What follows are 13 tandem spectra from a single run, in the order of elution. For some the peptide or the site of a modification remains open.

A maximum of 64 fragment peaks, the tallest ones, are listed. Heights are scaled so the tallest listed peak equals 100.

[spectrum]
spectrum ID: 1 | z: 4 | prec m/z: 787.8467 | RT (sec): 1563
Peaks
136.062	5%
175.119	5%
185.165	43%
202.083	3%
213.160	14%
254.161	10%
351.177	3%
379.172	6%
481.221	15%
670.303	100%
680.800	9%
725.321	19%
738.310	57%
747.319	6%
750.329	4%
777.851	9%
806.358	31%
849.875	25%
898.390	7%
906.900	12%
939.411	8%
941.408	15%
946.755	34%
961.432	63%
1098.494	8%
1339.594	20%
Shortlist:
#1 LVPRPGSGSSSGSS[Phospho]NSGSQPGSHPGSQSGSGER, probability 25%
#2 LVPRPGS[Phospho]GSSSGSSNSGSQPGSHPGSQSGSGER, probability 15%
#3 LVPRPGSGSSS[Phospho]GSSNSGSQPGSHPGSQSGSGER, probability 15%
#4 LVPRPGSGS[Phospho]SSGSSNSGSQPGSHPGSQSGSGER, probability 15%
#5 another sequence or form, probability 30%
The doubt is over which residue is modified.
Measured neutral mass: 3147.358 Da
Marked peaks (first sequence):
* 670.303 = y14++
* 961.432 = y10
* 185.165 = a2
* 806.358 = y17++
* 849.875 = y18++
* 1339.594 = y14
* 725.321 = y15-H2O++
* 481.221 = y10++
* 941.408 = y20-H3PO4++
* 213.160 = b2
* 906.900 = y19++
* 254.161 = internal PR
* 777.851 = y16++
* 1098.494 = y11
* 898.390 = y19-NH3++
* 379.172 = internal PGSH
* 175.119 = y1
* 202.083 = internal NS

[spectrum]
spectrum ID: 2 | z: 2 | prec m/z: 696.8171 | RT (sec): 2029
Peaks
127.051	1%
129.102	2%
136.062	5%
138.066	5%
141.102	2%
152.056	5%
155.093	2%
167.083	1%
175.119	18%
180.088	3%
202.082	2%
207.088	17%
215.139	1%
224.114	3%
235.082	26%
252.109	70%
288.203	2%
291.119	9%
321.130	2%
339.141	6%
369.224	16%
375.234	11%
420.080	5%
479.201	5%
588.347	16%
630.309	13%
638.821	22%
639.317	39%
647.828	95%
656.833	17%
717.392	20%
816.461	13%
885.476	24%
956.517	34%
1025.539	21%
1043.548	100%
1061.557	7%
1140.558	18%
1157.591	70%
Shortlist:
#1 HNSAS[Phospho]VENVSLR, probability 99%
Theoretical neutral mass: 1391.6195 Da; Error: +0.1 ppm; Explained intensity: 71%; Measured neutral mass: 1391.620 Da
Marked peaks:
* 1043.548 = y10-H3PO4
* 647.828 = precursor-H3PO4++
* 252.109 = b2
* 1157.591 = y11-H3PO4
* 956.517 = y9-H3PO4
* 235.082 = b2-NH3
* 885.476 = y8-H3PO4
* 717.392 = y6
* 175.119 = y1
* 588.347 = y5
* 816.461 = y7
* 375.234 = y3
* 339.141 = b3
* 479.201 = b5-H3PO4
* 224.114 = a2
* 321.130 = b3-H2O
* 202.082 = internal NS
* 288.203 = y2

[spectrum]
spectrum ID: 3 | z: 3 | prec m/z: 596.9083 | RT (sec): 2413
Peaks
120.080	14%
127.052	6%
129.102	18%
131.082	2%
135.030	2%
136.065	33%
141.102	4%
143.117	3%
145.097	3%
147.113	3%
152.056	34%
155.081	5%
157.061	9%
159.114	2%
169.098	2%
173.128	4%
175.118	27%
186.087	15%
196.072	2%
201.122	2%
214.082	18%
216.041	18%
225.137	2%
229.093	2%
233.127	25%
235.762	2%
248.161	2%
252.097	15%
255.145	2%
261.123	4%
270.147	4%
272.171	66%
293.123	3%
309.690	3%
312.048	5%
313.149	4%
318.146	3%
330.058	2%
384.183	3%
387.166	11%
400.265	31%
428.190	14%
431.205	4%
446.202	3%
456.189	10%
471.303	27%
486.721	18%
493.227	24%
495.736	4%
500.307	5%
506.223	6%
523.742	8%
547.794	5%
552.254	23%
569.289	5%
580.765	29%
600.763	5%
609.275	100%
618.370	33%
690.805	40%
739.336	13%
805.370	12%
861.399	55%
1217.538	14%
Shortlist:
#1 SS[Phospho]GPYGGGGQY[Phospho]FAKPR, probability 70%
#2 S[Phospho]SGPYGGGGQY[Phospho]FAKPR, probability 25%
The doubt is over which residue is modified.
Measured neutral mass: 1787.703 Da
Marked peaks (first sequence):
* 609.275 = y11++
* 272.171 = y2
* 861.399 = y6
* 690.805 = y12++
* 618.370 = y5
* 400.265 = y3
* 580.765 = y10++
* 471.303 = y4
* 175.118 = y1
* 233.127 = internal PY-CO
* 493.227 = y13+++
* 552.254 = y9++
* 216.041 = Y(ph) immonium
* 486.721 = y7-NH3++
* 214.082 = b3-H3PO4
* 186.087 = internal GQ
* 1217.538 = y11
* 120.080 = F immonium
* 739.336 = y13++
* 157.061 = b2-H3PO4
* 523.742 = y8++
* 155.081 = internal GP
* 600.763 = y11-NH3++
* 261.123 = internal PY
* 431.205 = y6++
* 309.690 = y5++
* 318.146 = internal GPY
* 255.145 = y2-NH3
* 229.093 = internal GGGG

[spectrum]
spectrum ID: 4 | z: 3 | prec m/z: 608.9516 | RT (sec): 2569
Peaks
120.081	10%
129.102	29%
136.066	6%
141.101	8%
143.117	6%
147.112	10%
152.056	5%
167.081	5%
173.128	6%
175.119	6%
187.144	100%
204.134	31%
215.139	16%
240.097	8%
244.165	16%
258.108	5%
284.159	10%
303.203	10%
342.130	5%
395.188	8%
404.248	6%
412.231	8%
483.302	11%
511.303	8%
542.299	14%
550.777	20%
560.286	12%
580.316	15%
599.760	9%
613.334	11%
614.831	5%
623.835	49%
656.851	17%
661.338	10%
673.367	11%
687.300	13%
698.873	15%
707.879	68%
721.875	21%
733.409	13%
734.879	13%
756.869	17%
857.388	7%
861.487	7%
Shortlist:
#1 TIS[Phospho]VSGS[Phospho]TAKETVTVGK, probability 60%
#2 TIS[Phospho]VSGST[Phospho]AKETVTVGK, probability 30%
#3 TIS[Phospho]VS[Phospho]GSTAKETVTVGK, probability 5%
The doubt is over which residue is modified.
Measured neutral mass: 1823.833 Da
Marked peaks (first sequence):
* 187.144 = a2
* 623.835 = y13-H3PO4++
* 204.134 = y2
* 129.102 = y1-H2O
* 756.869 = y15-H3PO4++
* 215.139 = b2
* 580.316 = y12-H3PO4++
* 733.409 = y7
* 673.367 = y14-H3PO4++
* 147.112 = y1
* 284.159 = b3-H3PO4
* 303.203 = y3
* 404.248 = y4

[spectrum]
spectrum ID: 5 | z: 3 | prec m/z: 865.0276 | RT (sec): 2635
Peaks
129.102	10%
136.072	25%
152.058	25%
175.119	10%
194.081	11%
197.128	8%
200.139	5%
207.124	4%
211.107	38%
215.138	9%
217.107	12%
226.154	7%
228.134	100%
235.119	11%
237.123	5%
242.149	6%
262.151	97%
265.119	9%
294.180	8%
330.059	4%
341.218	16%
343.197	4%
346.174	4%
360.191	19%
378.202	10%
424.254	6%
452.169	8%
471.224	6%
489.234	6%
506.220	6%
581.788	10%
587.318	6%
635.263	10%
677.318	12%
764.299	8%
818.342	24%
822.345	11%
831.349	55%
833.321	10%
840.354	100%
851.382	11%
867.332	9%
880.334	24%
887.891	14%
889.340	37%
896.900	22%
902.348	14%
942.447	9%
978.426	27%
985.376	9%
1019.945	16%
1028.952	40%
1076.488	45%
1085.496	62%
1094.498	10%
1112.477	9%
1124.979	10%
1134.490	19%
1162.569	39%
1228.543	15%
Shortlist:
#1 VQLTYLPHGC[Carbamidomethyl]PKTS[Phospho]S[Phospho]EEEDSR, probability 50%
#2 VQLTYLPHGC[Carbamidomethyl]PKT[Phospho]SS[Phospho]EEEDSR, probability 30%
#3 VQLTYLPHGC[Carbamidomethyl]PKT[Phospho]S[Phospho]SEEEDSR, probability 10%
The doubt is over which residue is modified.
Measured neutral mass: 2592.061 Da
Marked peaks (first sequence):
* 228.134 = b2
* 262.151 = y2
* 211.107 = b2-NH3
* 889.340 = y15-H3PO4++
* 1134.490 = y19-H3PO4++
* 360.191 = internal LTY-H2O
* 341.218 = b3
* 677.318 = internal PHGC[Carbamidomethyl]PK
* 378.202 = internal LTY
* 833.321 = y7-H3PO4
* 175.119 = y1
* 635.263 = y5
* 452.169 = internal PHGC[Carbamidomethyl]
* 764.299 = y6
* 506.220 = y4
* 587.318 = b5-H2O
* 424.254 = b4-H2O
* 200.139 = a2
* 343.197 = internal QLT

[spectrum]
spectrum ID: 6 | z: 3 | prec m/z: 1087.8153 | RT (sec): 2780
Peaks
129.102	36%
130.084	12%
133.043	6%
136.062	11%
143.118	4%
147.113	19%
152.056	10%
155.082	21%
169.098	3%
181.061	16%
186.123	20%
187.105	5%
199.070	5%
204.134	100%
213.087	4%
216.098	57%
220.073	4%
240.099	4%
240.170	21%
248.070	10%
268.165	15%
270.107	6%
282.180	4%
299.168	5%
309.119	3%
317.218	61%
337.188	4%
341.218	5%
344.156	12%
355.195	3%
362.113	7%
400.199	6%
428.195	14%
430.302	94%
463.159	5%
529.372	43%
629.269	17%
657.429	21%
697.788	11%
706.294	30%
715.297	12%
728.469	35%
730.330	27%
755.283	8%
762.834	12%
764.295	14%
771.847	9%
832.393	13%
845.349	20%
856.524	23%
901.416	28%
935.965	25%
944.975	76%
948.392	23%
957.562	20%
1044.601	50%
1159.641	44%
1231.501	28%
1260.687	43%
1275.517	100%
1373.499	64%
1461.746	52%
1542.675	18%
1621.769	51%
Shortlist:
#1 SQQSSGRTS[Phospho]GSDDPGIC[Carbamidomethyl]SNTDSTQAQVLLGK, probability 40%
#2 SQQSSGRTSGS[Phospho]DDPGIC[Carbamidomethyl]SNTDSTQAQVLLGK, probability 35%
#3 SQQS[Phospho]SGRTSGSDDPGIC[Carbamidomethyl]SNTDSTQAQVLLGK, probability 15%
#4 SQQSS[Phospho]GRTSGSDDPGIC[Carbamidomethyl]SNTDSTQAQVLLGK, probability 10%
The doubt is over which residue is modified.
Measured neutral mass: 3260.424 Da
Marked peaks (first sequence):
* 204.134 = y2
* 1275.517 = b13-H3PO4
* 430.302 = y4
* 944.975 = y18++
* 1373.499 = b13
* 317.218 = y3
* 216.098 = b2
* 1461.746 = y14
* 1621.769 = y15
* 1044.601 = y10
* 1159.641 = y11
* 529.372 = y5
* 1260.687 = y12
* 129.102 = y1-H2O
* 728.469 = y7
* 901.416 = b9-H3PO4
* 935.965 = y18-H2O++
* 856.524 = y8
* 657.429 = y6
* 155.082 = internal PG
* 186.123 = y2-H2O
* 957.562 = y9
* 147.113 = y1
* 1542.675 = b16-H3PO4
* 629.269 = internal PGIC[Carbamidomethyl]SN
* 268.165 = internal PGI
* 428.195 = internal PGIC[Carbamidomethyl]
* 764.295 = b15++
* 832.393 = b8
* 130.084 = y1-NH3
* 715.297 = b15-H3PO4++
* 344.156 = b3
* 248.070 = internal C[Carbamidomethyl]S
* 771.847 = b16-H3PO4++
* 755.283 = b15-H2O++
* 362.113 = internal C[Carbamidomethyl]SN
* 133.043 = C(cam) immonium
* 270.107 = internal DPG
* 199.070 = b2-NH3
* 187.105 = y2-NH3
* 341.218 = internal QVL
* 463.159 = internal C[Carbamidomethyl]SNT
* 220.073 = internal C[Carbamidomethyl]S-CO
* 213.087 = internal DP

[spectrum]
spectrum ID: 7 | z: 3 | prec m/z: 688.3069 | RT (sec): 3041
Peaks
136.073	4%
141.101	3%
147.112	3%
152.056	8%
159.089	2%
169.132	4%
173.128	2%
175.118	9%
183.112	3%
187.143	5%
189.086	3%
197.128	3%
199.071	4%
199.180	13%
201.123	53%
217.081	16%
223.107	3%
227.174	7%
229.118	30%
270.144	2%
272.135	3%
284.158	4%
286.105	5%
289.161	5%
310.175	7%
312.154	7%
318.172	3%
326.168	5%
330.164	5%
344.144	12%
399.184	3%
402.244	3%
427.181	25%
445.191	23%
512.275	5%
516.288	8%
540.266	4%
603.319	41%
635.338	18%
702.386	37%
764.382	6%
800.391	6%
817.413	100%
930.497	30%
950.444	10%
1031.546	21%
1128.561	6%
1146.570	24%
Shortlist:
#1 LLESSLSSS[Phospho]EGEEPVEYK, probability 20%
#2 LLESS[Phospho]LSSSEGEEPVEYK, probability 20%
#3 LLESSLS[Phospho]SSEGEEPVEYK, probability 20%
#4 LLES[Phospho]SLSSSEGEEPVEYK, probability 15%
#5 another sequence or form, probability 25%
The doubt is over which residue is modified.
Measured neutral mass: 2061.899 Da
Marked peaks (first sequence):
* 635.338 = y5
* 199.180 = a2
* 950.444 = y8
* 227.174 = b2
* 310.175 = y2
* 764.382 = y6
* 512.275 = b5-H2O
* 136.073 = Y immonium
* 318.172 = y5++
* 147.112 = y1

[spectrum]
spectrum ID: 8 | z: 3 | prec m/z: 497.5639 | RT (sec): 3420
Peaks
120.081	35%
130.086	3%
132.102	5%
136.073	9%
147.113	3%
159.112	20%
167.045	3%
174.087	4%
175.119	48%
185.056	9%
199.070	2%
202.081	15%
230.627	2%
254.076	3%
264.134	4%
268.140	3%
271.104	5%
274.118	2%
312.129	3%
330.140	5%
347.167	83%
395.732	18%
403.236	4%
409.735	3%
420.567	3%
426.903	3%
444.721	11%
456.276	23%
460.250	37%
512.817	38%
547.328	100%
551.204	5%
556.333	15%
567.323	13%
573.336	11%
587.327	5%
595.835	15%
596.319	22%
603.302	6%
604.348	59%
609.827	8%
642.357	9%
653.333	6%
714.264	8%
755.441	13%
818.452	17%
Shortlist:
#1 SNS[Phospho]LRLS[Phospho]LIGDR, probability 99%
Theoretical neutral mass: 1489.6691 Da; Error: +0.5 ppm; Explained intensity: 46%; Measured neutral mass: 1489.670 Da
Marked peaks:
* 347.167 = y3
* 175.119 = y1
* 512.817 = y9-H3PO4++
* 460.250 = y4
* 456.276 = y8-H3PO4++
* 596.319 = y10-H3PO4++
* 202.081 = b2
* 755.441 = y7-H3PO4
* 573.336 = y5
* 185.056 = b2-NH3
* 642.357 = y6-H3PO4
* 653.333 = y11-H3PO4++
* 271.104 = b3-H3PO4
* 330.140 = y3-NH3
* 174.087 = y3++
* 230.627 = y4++

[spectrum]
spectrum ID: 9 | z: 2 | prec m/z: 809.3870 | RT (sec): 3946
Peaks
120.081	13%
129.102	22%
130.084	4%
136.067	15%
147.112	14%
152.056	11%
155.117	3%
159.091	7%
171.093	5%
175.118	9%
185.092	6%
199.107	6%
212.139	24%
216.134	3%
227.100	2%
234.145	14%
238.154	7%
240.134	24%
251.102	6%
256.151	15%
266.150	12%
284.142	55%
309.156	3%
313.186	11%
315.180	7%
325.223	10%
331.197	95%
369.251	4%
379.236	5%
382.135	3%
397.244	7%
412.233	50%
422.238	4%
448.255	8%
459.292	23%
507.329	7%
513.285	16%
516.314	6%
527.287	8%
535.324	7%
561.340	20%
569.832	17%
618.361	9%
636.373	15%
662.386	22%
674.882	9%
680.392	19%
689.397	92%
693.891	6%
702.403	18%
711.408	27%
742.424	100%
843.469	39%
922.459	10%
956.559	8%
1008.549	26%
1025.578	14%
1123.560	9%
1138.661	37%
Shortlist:
#1 T[Phospho]SIIS[Phospho]LTPWKPSK, probability 55%
#2 TS[Phospho]IIS[Phospho]LTPWKPSK, probability 40%
The doubt is over which residue is modified.
Measured neutral mass: 1616.759 Da
Marked peaks (first sequence):
* 742.424 = y6
* 331.197 = y3
* 412.233 = internal PWK
* 843.469 = y7
* 1138.661 = y10-H3PO4
* 459.292 = y4
* 129.102 = y1-H2O
* 569.832 = y10-H3PO4++
* 513.285 = y9-H3PO4++
* 234.145 = y2
* 1025.578 = y9-H3PO4
* 147.112 = y1
* 313.186 = y3-H2O
* 1123.560 = y9
* 956.559 = y8
* 315.180 = internal WK
* 159.091 = W immonium
* 397.244 = b4-H3PO4
* 199.107 = internal TP
* 185.092 = internal PS
* 130.084 = y1-NH3
* 422.238 = y7++
* 382.135 = b3
* 216.134 = y2-H2O

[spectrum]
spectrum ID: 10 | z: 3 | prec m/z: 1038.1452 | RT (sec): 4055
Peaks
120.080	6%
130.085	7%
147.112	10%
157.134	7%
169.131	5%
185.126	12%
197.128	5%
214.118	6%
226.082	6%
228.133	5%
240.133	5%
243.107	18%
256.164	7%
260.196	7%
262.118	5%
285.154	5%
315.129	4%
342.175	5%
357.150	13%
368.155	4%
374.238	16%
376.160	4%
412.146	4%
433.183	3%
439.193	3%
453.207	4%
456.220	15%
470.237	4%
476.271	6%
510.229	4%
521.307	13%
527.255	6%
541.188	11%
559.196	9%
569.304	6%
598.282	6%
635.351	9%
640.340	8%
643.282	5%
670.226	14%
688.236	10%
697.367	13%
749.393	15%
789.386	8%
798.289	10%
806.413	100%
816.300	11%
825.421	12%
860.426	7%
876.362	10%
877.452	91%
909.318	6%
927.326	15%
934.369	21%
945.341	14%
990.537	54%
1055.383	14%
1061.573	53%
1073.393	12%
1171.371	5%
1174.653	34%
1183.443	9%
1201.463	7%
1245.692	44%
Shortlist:
#1 TSGS[Phospho]DEEQEGAGAINQNVALAIAGNNFNLK, probability 40%
#2 TS[Phospho]GSDEEQEGAGAINQNVALAIAGNNFNLK, probability 30%
#3 T[Phospho]SGSDEEQEGAGAINQNVALAIAGNNFNLK, probability 25%
The doubt is over which residue is modified.
Measured neutral mass: 3111.414 Da
Marked peaks (first sequence):
* 806.413 = y7
* 877.452 = y8
* 990.537 = y9
* 1061.573 = y10
* 1245.692 = y12
* 1174.653 = y11
* 243.107 = internal NQ
* 374.238 = y3
* 749.393 = y6
* 456.220 = internal NQNV
* 945.341 = b9-H3PO4
* 357.150 = internal NQN
* 521.307 = y4
* 1073.393 = b11-H3PO4
* 185.126 = internal AI
* 816.300 = b8-H3PO4
* 147.112 = y1
* 688.236 = b7-H3PO4
* 559.196 = b6-H3PO4
* 635.351 = y5
* 789.386 = y7-NH3
* 260.196 = y2
* 1201.463 = b13-H3PO4
* 130.085 = y1-NH3
* 256.164 = internal ALA
* 157.134 = internal AI-CO
* 860.426 = y8-NH3
* 120.080 = F immonium
* 214.118 = internal NV
* 1171.371 = b11
* 285.154 = internal NVA
* 262.118 = internal NF
* 228.133 = internal IN
* 342.175 = internal QNV
* 470.237 = internal INQN
* 315.129 = b4-H3PO4
* 376.160 = internal NNF
* 433.183 = internal GNNF

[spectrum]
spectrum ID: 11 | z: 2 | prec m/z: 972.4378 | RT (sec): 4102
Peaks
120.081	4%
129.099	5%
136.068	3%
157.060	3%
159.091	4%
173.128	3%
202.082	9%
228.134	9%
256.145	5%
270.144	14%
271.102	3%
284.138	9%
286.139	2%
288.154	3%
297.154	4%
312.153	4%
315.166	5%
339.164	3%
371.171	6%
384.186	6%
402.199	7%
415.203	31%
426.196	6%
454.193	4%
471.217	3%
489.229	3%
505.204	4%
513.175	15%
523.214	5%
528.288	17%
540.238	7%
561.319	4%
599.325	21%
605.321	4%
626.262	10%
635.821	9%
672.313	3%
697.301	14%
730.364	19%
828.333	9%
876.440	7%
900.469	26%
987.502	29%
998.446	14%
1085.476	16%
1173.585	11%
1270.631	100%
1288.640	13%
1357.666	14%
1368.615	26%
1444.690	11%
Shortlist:
#1 SSLNSSPWSGLMALGNS[Phospho]R, probability 99%
Theoretical neutral mass: 1942.8608 Da; Error: +0.1 ppm; Explained intensity: 86%; Measured neutral mass: 1942.861 Da
Marked peaks:
* 1270.631 = y12-H3PO4
* 415.203 = y4-H3PO4
* 987.502 = y10-H3PO4
* 1368.615 = y12
* 900.469 = y9-H3PO4
* 599.325 = y6-H3PO4
* 730.364 = y7-H3PO4
* 528.288 = y5-H3PO4
* 1085.476 = y10
* 513.175 = y4
* 998.446 = y9
* 697.301 = y6
* 1357.666 = y13-H3PO4
* 270.144 = b3-H2O
* 1444.690 = y14-H3PO4
* 1173.585 = y11-H3PO4
* 626.262 = y5
* 228.134 = internal LN
* 284.138 = internal PW
* 202.082 = internal NS
* 828.333 = y7
* 635.821 = y12-H3PO4++
* 402.199 = b4
* 384.186 = b4-H2O
* 371.171 = internal SPW
* 315.166 = internal SLN
* 256.145 = internal PW-CO
* 297.154 = internal SLN-H2O
* 159.091 = W immonium
* 489.229 = b5
* 672.313 = internal PWSGLM
* 471.217 = b5-H2O
* 288.154 = b3
* 157.060 = b2-H2O

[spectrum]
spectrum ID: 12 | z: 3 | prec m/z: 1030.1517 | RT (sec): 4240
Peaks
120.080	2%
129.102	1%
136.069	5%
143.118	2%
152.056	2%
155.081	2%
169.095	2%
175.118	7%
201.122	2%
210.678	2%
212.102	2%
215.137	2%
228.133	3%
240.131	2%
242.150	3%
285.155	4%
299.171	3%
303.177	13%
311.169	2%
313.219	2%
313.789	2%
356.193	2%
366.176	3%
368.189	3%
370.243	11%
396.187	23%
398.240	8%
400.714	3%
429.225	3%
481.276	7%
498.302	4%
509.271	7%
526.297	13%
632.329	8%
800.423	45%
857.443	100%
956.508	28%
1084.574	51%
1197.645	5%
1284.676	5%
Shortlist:
#1 GLGGLQPAQS[Phospho]PPLS[Phospho]PEDSLGAVGPASLEQR, probability 85%
#2 another sequence or form, probability 15%
Theoretical neutral mass: 3087.4315 Da; Error: +0.6 ppm; Explained intensity: 85%; Measured neutral mass: 3087.433 Da
Marked peaks:
* 857.443 = y8
* 1084.574 = y11
* 800.423 = y7
* 956.508 = y9
* 303.177 = y2
* 526.297 = b6
* 370.243 = a5
* 398.240 = b5
* 632.329 = y5
* 509.271 = b6-NH3
* 175.118 = y1
* 1197.645 = y12
* 1284.676 = y13
* 498.302 = a6
* 285.155 = b4
* 228.133 = b3
* 400.714 = y7++
* 299.171 = internal GLQ
* 429.225 = y8++
* 242.150 = internal LQ
* 155.081 = internal GP
* 169.095 = internal PA
* 356.193 = internal GGLQ
* 143.118 = a2
* 201.122 = internal SL

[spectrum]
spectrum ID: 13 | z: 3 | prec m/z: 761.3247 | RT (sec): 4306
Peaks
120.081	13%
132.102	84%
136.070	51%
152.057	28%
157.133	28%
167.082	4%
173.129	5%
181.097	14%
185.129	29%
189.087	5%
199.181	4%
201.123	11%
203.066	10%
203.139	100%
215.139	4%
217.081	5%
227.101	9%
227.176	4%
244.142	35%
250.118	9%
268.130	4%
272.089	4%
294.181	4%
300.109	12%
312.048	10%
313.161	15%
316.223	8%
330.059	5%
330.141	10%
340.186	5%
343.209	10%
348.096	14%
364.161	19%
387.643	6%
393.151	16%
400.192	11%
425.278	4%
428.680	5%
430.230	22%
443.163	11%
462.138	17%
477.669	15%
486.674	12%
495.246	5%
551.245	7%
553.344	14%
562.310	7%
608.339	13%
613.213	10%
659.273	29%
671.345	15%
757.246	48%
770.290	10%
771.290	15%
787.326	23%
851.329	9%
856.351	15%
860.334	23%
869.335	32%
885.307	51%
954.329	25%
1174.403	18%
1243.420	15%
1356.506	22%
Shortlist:
#1 RSS[Phospho]SSGDQSSDS[Phospho]LNSPTLLAL, probability 25%
#2 RSS[Phospho]SSGDQSSDSLNS[Phospho]PTLLAL, probability 10%
#3 RSSS[Phospho]SGDQSSDS[Phospho]LNSPTLLAL, probability 10%
#4 RS[Phospho]SSSGDQSSDS[Phospho]LNSPTLLAL, probability 10%
#5 another sequence or form, probability 45%
The doubt is over which residue is modified.
Measured neutral mass: 2280.952 Da
Marked peaks (first sequence):
* 203.139 = y2
* 132.102 = y1
* 885.307 = b8
* 757.246 = b7
* 244.142 = b2
* 659.273 = b7-H3PO4
* 185.129 = y2-H2O
* 954.329 = b9-H2O
* 787.326 = b8-H3PO4
* 1356.506 = b13-H3PO4
* 1174.403 = b11
* 313.161 = b3-H3PO4
* 1243.420 = b12-H3PO4
* 477.669 = b9-H2O++
* 486.674 = b9++
* 400.192 = b4-H3PO4
* 443.163 = b8++
* 330.141 = b7-H3PO4++
* 203.066 = internal SD
* 316.223 = y3
* 227.176 = internal LL
* 199.181 = internal LL-CO
* 215.139 = internal TL
* 425.278 = internal PTLL

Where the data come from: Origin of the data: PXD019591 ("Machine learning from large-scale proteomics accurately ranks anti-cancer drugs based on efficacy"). Sample: Homo sapiens. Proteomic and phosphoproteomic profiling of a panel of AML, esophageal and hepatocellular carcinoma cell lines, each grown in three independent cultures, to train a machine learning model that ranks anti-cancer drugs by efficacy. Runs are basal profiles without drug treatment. Conditions of this sample: material: cancer cell line. The proteins were cleaved with trypsin. The measurements were made on Q Exactive Plus.